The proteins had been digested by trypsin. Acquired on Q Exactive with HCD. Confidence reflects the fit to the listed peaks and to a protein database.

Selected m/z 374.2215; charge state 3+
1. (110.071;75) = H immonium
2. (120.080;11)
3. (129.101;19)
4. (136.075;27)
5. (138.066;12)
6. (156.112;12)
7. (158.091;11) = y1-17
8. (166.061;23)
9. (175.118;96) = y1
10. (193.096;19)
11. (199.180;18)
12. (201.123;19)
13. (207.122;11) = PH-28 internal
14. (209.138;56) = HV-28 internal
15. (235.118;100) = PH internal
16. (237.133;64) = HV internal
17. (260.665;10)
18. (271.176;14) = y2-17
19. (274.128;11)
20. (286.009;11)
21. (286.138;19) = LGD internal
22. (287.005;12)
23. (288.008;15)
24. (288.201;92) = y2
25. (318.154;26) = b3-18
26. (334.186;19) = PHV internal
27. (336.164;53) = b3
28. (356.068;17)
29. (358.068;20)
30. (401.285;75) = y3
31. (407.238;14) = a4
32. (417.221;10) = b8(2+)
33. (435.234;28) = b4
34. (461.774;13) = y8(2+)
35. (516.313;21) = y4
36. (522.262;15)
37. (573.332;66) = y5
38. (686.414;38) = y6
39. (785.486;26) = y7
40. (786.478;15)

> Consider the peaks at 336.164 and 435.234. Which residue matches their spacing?
Spacing 99.070 -> valine (V), residue mass 99.068.

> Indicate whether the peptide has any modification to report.
No, nothing to report.

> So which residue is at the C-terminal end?
Arginine (R).

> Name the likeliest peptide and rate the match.
TPHVLGDLIR
Certainty: high
Could also be: none close